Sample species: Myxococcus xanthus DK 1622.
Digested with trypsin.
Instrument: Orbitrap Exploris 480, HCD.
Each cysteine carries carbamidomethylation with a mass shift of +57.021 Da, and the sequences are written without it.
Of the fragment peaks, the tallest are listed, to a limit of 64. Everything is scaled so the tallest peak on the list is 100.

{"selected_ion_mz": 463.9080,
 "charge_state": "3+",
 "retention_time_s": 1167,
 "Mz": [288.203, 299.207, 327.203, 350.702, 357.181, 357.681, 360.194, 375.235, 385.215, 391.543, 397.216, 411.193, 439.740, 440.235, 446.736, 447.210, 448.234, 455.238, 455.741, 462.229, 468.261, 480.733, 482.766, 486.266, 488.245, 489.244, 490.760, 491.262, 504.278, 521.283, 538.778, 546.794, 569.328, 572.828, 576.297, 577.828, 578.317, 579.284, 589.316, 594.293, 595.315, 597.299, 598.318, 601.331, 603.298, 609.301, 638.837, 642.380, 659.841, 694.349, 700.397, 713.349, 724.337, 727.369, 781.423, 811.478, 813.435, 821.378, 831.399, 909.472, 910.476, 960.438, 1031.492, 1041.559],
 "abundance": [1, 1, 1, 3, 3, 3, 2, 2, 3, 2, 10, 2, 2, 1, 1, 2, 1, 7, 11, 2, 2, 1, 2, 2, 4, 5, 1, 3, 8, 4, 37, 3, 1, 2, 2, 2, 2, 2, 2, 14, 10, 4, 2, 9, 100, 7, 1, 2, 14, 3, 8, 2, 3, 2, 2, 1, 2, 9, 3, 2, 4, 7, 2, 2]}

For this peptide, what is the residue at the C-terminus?
Arginine, written R.

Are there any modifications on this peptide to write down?
The answer is no.

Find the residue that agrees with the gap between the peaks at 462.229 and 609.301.
It works out to 147.072, which fits phenylalanine (F) (residue mass 147.068).

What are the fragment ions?
y4 462.229; y5 +F 609.301; y7 +PD 821.378; y7++ 411.193; y8++ +R 489.244; y9++ +V 538.778; y10++ +E 603.298; y11++ +L 659.841; b7 781.423; y8-NH3++ 480.733; y10-H2O++ 594.293; b8-H2O 910.476; b8-H2O++ 455.741

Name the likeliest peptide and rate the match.
ALEVRPDFSEAR [99%]
Likely co-fragmented peptide: IKKVEEEANLPVESLR, charge 4, m/z 464.26; its peaks: y2 288.203; y3 375.235; y4 504.278; y6 700.397; b9 1041.559